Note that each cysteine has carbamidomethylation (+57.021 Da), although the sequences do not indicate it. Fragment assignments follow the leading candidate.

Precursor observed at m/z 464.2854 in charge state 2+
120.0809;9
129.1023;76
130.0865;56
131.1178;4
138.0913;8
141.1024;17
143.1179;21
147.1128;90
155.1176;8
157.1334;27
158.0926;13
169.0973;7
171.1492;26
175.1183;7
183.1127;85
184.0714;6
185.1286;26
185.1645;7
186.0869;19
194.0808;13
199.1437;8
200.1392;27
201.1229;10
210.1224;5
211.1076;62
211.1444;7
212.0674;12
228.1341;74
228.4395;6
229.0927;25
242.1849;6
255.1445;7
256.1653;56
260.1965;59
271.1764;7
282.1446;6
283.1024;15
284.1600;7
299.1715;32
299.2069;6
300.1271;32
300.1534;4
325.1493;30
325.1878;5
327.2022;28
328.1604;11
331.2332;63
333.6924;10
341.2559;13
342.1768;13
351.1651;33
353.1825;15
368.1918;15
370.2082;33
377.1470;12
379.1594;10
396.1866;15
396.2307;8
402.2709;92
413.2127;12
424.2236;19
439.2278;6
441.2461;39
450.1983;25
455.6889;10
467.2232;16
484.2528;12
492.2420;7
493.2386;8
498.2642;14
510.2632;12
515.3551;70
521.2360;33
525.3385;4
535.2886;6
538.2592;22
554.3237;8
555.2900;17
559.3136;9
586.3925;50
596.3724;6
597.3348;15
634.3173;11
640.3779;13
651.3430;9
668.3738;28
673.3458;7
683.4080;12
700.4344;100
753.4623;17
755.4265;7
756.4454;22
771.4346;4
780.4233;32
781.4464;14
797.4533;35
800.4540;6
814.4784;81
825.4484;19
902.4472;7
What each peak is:
147.11: y1 +K
260.20: y2 +I
331.23: y3 +A
402.27: y4 +A
515.36: y5 +L
586.39: y6 +A
700.43: y7 +N
814.48: y8 +N
228.13: b2 +LN
342.18: b3 +N
413.21: b4 +A
597.33: b6 +LA
668.37: b7 +A
129.10: y1-H2O
130.09: y1-NH3
242.18: y2-H2O
683.41: y7-NH3
797.45: y8-NH3
210.12: b2-H2O
211.11: b2-NH3
325.15: b3-NH3
396.19: b4-NH3
651.34: b7-NH3
200.14: a2
640.38: a7
157.13: int AL-CO
158.09: int NA-CO
185.13: int AL
186.09: int NA
229.09: int NN
256.17: int ALA
299.17: int NAL
327.20: int ALAA
370.21: int NALA
Rank 1: LNNALAAIK - 99%
Modifications: none
Formula: C41H74N12O12
Share of listed intensity explained: 60%
Bond coverage: 8 of 8
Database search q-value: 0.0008
Source protein: ABC transporter arginine-binding protein 1 (artJ, P30860)
Species: Escherichia coli
Precursor neutral mass: 926.556 Da

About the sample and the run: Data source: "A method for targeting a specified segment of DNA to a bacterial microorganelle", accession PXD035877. Sample species: Escherichia coli. Experimental condition: strain: JW0336 (Keio collection, lacI deletion); material: affinity-purified Pdu microcompartments; treatment: L-arabinose induction; dose: 0.4% L-arabinose; time: 1 h induction; medium: M9 minimal medium with 0.2% glucose; extract: SDS-PAGE gel band tryptic digest; method: nanoLC C18, solariX XR FT-ICR, HCD MS/MS. For digestion, trypsin was used. Peptides were fragmented with HCD.